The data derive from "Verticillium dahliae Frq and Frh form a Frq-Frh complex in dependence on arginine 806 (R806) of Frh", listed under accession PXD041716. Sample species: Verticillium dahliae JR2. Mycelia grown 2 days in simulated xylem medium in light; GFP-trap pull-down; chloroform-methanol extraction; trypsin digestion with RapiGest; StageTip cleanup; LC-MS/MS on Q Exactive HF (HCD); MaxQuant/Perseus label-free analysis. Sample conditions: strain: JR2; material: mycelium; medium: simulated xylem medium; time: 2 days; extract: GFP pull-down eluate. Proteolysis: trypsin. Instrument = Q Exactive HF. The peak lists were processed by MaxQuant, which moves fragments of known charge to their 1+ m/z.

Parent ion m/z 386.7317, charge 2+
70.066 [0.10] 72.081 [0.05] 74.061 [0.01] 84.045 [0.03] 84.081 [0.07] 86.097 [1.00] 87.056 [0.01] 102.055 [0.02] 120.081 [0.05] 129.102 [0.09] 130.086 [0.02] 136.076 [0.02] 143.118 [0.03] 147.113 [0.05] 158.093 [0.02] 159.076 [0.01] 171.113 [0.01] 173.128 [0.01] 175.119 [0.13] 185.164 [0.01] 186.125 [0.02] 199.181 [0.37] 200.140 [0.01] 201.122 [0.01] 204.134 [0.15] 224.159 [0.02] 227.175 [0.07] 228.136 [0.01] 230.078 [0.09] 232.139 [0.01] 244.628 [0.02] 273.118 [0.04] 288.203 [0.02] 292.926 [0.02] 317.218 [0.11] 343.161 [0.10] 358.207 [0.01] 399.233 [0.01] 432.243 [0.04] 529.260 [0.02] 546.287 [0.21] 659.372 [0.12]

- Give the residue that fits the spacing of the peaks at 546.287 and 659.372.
  Difference 113.085, in line with leucine or isoleucine (L/I) (residue mass 113.084).

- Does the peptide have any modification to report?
  Modifications to report: none.

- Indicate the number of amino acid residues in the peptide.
  7 residues.

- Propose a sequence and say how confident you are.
  * LLNDLGK, probability 99%

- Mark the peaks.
  immonium L/I	86.097
a2	199.181
y5	546.287
y2	204.134
y6	659.372
y3	317.218
internal-LND	343.161
y1-H2O	129.102
internal-ND	230.078
immonium K-NH3	84.081
b2	227.175
y1	147.113
y4	432.243
internal-LG-CO	143.118
y1-NH3	130.086
y5-NH3	529.260
y2-H2O	186.125
internal-LG	171.113
internal-LN	228.136
immonium N	87.056
internal-LN-CO	200.140

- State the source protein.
  Argininosuccinate synthase (BJF96_g8571, A0A2J8D106), residues 252 to 258.